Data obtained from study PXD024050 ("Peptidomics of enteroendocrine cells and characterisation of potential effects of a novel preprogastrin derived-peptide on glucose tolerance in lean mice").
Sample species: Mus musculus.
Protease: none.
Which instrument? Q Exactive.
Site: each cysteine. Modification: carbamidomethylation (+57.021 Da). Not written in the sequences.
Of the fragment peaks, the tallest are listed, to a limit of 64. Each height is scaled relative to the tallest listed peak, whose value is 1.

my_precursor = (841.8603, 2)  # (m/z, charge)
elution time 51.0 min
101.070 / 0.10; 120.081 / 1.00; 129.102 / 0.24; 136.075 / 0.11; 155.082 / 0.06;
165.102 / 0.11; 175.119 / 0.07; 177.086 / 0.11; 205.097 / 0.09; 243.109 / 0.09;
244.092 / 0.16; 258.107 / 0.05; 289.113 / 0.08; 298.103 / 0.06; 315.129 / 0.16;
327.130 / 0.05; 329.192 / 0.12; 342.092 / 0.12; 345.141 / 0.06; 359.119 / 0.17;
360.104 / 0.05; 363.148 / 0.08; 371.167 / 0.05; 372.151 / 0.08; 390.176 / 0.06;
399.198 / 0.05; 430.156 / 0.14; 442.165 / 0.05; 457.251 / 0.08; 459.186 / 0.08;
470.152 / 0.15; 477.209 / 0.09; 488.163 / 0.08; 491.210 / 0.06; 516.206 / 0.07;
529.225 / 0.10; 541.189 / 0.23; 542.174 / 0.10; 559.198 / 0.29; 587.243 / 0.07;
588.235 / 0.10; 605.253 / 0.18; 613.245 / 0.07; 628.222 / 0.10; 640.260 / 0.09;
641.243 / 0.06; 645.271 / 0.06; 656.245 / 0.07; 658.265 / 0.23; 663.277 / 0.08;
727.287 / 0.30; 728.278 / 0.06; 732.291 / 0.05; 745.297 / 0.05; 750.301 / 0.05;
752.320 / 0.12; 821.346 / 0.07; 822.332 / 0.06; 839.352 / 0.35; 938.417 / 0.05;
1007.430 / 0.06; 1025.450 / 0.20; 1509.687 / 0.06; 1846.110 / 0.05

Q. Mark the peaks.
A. y2 +SA 177.086, y4 +EG 363.148, y5 +Q 491.210, y7 +GG 605.253, y8 +F 752.320, y9 +S 839.352, y10 +V 938.417, y11 +S 1025.450, b3 +EDD 360.104, b4 +Q 488.163, b5 +A 559.198, b6 +V 658.265, b7 +S 745.297, y4-H2O 345.141, y7-H2O 587.243, y9-H2O 821.346, y9-NH3 822.332, b3-H2O 342.092, b4-H2O 470.152, b5-H2O 541.189, b5-NH3 542.174, b6-H2O 640.260, b6-NH3 641.243, b7-H2O 727.287, b7-NH3 728.278, FG internal 205.097, GGQ internal 243.109, DQ internal 244.092, QE internal 258.107, DQA internal 315.129, DDQ internal 359.119, GGQE internal 372.151, FGGQ internal 390.176, DDQA internal 430.156, immonium Q 101.070, immonium F 120.081

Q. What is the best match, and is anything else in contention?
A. EDDQAVSVSFGGQEGSA 99%